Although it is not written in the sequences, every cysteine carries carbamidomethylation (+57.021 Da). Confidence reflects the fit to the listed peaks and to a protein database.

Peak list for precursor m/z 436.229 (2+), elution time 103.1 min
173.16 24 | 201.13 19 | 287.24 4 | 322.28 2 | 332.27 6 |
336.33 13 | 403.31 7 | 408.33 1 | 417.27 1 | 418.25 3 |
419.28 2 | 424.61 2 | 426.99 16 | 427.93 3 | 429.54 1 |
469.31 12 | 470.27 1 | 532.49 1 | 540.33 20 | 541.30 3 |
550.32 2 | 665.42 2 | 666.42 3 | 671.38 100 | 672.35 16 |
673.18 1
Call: SIMAFFR (very strong, 98%)
PTMs: none
Monoisotopic mass: 870.4422 Da
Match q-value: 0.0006
Neutral mass: 870.443 Da
Order not shown by the fragments: S1-I2, F6-R7
Peaks accounted for:
173.16 24 (a2) | 201.13 19 (b2) | 287.24 4 (?) | 322.28 2 (y2) | 332.27 6 (b3) |
336.33 13 (y5²⁺) | 403.31 7 (b4) | 408.33 1 (?) | 417.27 1 (?) | 418.25 3 (?) |
419.28 2 (?) | 424.61 2 (?) | 426.99 16 (precursor-H2O²⁺) | 427.93 3 (?) | 429.54 1 (?) |
469.31 12 (y3) | 470.27 1 (y3 13C) | 532.49 1 (?) | 540.33 20 (y4) | 541.30 3 (y4 13C) |
550.32 2 (b5) | 665.42 2 (?) | 666.42 3 (?) | 671.38 100 (y5) | 672.35 16 (y5 13C) |
673.18 1 (?)

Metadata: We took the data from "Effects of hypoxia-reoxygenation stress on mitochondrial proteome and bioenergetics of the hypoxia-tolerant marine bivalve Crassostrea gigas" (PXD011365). Origin (species): Magallana gigas. Recorded for this sample: material: gill mitochondria; extract: phosphoprotein-enriched mitochondrial proteins. Enzyme used for proteolysis: trypsin. Fragmented by CID. Fragment m/z values are accurate only to about 0.5.